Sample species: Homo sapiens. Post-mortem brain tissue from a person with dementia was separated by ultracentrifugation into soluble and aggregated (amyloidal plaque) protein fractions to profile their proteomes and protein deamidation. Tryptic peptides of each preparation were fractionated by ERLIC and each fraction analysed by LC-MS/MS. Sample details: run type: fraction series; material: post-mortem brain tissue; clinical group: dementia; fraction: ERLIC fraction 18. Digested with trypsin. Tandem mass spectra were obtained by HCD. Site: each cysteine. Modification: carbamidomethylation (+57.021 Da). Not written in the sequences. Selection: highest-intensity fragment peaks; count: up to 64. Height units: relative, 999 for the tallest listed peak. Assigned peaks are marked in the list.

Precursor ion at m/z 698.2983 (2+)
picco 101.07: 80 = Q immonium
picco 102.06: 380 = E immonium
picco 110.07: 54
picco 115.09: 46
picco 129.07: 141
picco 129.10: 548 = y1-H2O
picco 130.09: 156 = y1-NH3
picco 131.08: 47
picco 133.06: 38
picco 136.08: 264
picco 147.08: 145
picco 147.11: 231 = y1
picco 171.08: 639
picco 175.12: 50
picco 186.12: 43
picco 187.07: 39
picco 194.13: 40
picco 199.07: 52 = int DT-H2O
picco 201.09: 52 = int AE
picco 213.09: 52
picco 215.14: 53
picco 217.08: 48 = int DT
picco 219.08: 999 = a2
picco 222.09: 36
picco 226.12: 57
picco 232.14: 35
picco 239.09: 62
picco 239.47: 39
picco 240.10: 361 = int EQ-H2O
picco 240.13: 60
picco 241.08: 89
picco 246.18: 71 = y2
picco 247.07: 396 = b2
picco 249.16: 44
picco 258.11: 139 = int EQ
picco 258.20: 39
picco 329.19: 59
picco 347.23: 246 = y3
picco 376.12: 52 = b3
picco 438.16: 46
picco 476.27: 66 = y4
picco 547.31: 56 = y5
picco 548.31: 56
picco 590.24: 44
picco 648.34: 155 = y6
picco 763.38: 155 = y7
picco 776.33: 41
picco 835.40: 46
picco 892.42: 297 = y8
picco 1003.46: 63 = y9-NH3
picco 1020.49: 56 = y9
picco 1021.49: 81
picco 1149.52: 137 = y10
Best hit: DMEQEDTAETVK
Confidence in the match: very high, 99%
Runners-up: none
Mods: none
Elemental formula: C55H90N14O26S
Mass error: -3.6 ppm
Backbone bonds with an ion: 10 of 11
Species: Homo sapiens